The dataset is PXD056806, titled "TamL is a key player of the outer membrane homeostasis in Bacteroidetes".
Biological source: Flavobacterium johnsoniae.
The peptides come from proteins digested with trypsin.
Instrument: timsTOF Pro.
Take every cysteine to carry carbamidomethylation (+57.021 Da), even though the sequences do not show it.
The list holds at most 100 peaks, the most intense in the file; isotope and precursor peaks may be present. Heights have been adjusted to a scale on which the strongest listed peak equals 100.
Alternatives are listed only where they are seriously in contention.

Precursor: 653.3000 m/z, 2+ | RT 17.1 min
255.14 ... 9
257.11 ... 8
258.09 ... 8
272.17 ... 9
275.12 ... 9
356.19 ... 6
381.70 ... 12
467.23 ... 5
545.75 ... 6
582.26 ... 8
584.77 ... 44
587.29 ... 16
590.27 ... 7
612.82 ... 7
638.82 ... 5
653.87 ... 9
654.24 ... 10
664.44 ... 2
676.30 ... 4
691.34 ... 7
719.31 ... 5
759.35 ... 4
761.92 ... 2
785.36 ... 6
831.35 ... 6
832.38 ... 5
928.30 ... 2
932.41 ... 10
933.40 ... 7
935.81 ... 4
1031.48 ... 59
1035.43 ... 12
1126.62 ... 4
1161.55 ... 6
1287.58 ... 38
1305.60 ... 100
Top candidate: HHVTEDWEPR
Estimated confidence: firm, 99%
Competing matches: none found
Modified residues: none | Elemental formula: C57H80N18O18 | Calculated mass: 1304.5898 Da | Mass error: -3.3 ppm | Matched intensity: 40% | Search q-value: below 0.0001 | Measured neutral mass: 1304.585 Da
Assigned peaks: 255.14 -> y2-NH3 | 257.11 -> b2-H2O | 272.17 -> y2 | 275.12 -> b2 | 356.19 -> b3-H2O | 467.23 -> int(HVTE) | 584.77 -> y9 2+ | 587.29 -> y4 | 719.31 -> b6 | 831.35 -> y6 | 932.41 -> y7 | 1031.48 -> y8